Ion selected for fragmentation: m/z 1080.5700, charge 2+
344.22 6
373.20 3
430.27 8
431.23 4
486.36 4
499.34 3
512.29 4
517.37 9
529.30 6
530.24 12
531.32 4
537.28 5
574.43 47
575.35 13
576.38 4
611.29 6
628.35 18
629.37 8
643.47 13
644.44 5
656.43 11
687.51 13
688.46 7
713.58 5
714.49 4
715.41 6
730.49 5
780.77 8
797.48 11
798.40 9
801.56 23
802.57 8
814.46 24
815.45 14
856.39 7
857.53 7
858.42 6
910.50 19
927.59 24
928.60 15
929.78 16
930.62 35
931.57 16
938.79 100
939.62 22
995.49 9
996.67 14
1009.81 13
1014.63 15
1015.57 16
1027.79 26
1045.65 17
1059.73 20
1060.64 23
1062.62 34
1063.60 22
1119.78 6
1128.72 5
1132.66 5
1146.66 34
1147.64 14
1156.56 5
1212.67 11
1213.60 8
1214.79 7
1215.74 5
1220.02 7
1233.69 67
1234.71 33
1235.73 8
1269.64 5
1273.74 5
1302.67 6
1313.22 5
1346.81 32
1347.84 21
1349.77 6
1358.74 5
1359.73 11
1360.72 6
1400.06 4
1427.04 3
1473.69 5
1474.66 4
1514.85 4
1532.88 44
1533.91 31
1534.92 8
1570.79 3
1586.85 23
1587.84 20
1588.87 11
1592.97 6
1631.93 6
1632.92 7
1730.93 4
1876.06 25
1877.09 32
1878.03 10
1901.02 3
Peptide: (+57.02)-NLPFVWLSSEENIGSGLLK - 0.85
PTMs: carbamidomethylation on the N-terminus; Elemental formula: C99H154N24O30; Mass error: -0.4 ppm; Cleavages seen: 15 of 18; Protein: SWI/SNF chromatin-remodeling complex subunit SWI1 (SWI1, P09547); Protein positions: 1188-1206; Neutral mass: 2159.125 Da; Order not shown by the fragments: N1-L2, P3-F4, L18-K19
Marked peaks: 373.20 is y3; 430.27 is y4; 517.37 is y5; 574.43 is y6; 687.51 is y7; 801.56 is y8; 930.62 is y9; 1059.73 is y10; 1146.66 is y11; 1233.69 is y12; 1346.81 is y13; 1532.88 is y14; 1631.93 is y15; 1876.06 is y17; 938.79 is y17^2; 529.30 is b4; 628.35 is b5; 814.46 is b6; 927.59 is b7; 1014.63 is b8; 1359.73 is b11; 1473.69 is b12; 1586.85 is b13; 1730.93 is b15; 1901.02 is b17; 499.34 is y5-H2O; 1128.72 is y11-H2O; 1514.85 is y14-H2O; 929.78 is y17-H2O^2; 512.29 is b4-NH3; 611.29 is b5-NH3; 797.48 is b6-NH3; 910.50 is b7-NH3; 996.67 is b8-H2O; 1212.67 is b10-H2O; 575.35 is y6 isotope; 629.37 is b5 isotope; 688.46 is y7 isotope; 802.57 is y8 isotope; 815.45 is b6 isotope; 928.60 is b7 isotope; 931.57 is y9 isotope; 1147.64 is y11 isotope; 1234.71 is y12 isotope; 1347.84 is y13 isotope; 1360.72 is b11 isotope; 1474.66 is b12 isotope; 1533.91 is y14 isotope; 1587.84 is b13 isotope; 1632.92 is y15 isotope; 1877.09 is y17 isotope

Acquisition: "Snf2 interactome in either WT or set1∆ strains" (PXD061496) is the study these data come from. Biological source: Saccharomyces cerevisiae. Recorded for this sample: material: Snf2-GFP affinity purification; extract: GFP nanobody pull-down, in-gel trypsin digest. Peptides were produced with trypsin as the protease. Mass spectrometer used: Orbitrap Fusion. Low-resolution MS/MS; allow 0.5 m/z on fragment masses.